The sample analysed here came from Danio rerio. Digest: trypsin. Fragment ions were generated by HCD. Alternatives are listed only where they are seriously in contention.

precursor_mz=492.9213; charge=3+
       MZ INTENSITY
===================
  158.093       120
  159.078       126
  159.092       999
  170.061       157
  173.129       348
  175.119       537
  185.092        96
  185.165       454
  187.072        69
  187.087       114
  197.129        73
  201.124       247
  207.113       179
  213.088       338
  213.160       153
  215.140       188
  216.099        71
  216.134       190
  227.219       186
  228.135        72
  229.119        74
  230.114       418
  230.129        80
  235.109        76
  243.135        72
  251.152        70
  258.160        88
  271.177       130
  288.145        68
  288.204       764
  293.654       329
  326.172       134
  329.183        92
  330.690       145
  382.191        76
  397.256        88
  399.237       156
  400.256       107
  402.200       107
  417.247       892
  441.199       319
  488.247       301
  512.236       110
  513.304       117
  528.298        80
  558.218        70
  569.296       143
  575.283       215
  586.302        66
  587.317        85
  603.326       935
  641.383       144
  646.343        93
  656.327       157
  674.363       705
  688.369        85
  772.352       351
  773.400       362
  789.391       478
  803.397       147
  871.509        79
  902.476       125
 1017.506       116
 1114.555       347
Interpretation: FSKPDIDAWELR
Estimated confidence: leaning
Alternative assignments: FSKPDLDAWELR [doubtful]
Measured neutral mass: 1475.742 Da
Marked peaks, taking the likeliest candidate: 158.093 is y1-NH3, 159.078 is int DA-CO, 159.092 is immonium W, 175.119 is y1, 185.092 is int PD-CO, 187.072 is int DA, 201.124 is int DI-CO, 207.113 is a2, 213.088 is int PD, 215.140 is int EL-CO, 216.134 is int SK, 229.119 is int DI, 235.109 is b2, 243.135 is int EL, 271.177 is y2-NH3, 288.145 is b5 2+, 288.204 is y2, 293.654 is y4-NH3 2+, 326.172 is int PDI, 399.237 is y3-H2O, 402.200 is b7 2+, 417.247 is y3, 441.199 is int PDID, 512.236 is int PDIDA, 575.283 is b5, 586.302 is y4-NH3, 603.326 is y4, 674.363 is y5, 688.369 is b6, 789.391 is y6, 803.397 is b7, 902.476 is y7, 1017.506 is y8, 1114.555 is y9